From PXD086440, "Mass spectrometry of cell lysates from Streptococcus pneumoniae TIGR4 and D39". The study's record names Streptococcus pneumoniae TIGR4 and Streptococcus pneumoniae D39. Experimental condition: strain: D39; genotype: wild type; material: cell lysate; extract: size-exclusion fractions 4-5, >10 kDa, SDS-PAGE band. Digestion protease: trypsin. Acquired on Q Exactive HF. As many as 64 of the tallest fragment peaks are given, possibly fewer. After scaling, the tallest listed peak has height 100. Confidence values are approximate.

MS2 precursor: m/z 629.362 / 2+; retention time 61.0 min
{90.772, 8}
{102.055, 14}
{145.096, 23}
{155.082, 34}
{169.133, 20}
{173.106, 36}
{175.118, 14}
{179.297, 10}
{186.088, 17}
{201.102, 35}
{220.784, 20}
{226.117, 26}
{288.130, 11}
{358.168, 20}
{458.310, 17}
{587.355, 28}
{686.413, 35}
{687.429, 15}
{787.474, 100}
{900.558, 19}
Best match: ATANITVEVIAR 99%
Modified residues: none; Molecular formula: C54H96N16O18; Theoretical neutral mass: 1256.7089 Da; Cleavages seen: 6 of 11; From protein: FeS assembly protein SufD (sufD, A0A0H2ZMP6); Measured neutral mass: 1256.709 Da; Residues whose order the peaks leave open: A1-N4, V9-A11
Peak labels: y1 175.118, y4 458.310, y5 587.355, y6 686.413, y7 787.474, y8 900.558, b4 358.168, b2-H2O 155.082, b3-H2O 226.117, a2 145.096, internal AN 186.088, Imm-E 102.055